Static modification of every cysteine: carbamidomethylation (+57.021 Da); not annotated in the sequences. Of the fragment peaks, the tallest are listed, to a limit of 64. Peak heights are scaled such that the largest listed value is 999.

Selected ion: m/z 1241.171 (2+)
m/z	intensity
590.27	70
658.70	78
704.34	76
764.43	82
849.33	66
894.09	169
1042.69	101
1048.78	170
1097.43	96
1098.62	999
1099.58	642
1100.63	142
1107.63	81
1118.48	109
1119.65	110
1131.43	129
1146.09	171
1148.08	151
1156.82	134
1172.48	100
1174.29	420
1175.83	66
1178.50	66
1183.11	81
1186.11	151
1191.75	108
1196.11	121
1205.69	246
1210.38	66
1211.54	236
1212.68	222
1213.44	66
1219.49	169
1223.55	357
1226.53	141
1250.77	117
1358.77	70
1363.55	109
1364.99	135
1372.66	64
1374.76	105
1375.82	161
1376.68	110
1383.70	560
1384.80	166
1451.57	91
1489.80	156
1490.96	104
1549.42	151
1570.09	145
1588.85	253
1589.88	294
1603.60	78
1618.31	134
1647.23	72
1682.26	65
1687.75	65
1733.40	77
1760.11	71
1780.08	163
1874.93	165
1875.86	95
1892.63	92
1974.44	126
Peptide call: GVQPLLDAVVDYLPSPIDLPTMK
Chance of being right: 90%
Modified residues: none | Molecular formula: C114H185N25O34S | Intensity explained: 38% | Backbone bonds with an ion: 5 of 22 | Species: Ceratopteris richardii | Neutral mass: 2480.327 Da | Residues the ladder does not order: G1-V9, Y12-L13, P14-I17, D18-K23
What each peak is: 590.27: b6-18, 704.34: y6, 1098.62: y10, 1099.58: y10 M+1, 1107.63: b11, 1374.76: y12, 1383.70: b13, 1384.80: b13 M+1, 1489.80: y13, 1490.96: y13 M+1, 1588.85: y14, 1589.88: y14 M+1, 1760.11: b17-18, 1874.93: b18-18, 1875.86: b18-18 M+1

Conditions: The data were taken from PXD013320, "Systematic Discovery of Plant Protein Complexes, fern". Sample species: Ceratopteris richardii. Experimental condition: run type: fraction series; material: frond extract; extract: native extract, size exclusion chromatography. For digestion, trypsin was used. The spectra were recorded on Orbitrap Fusion. Low-resolution MS/MS; allow 0.5 m/z on fragment masses.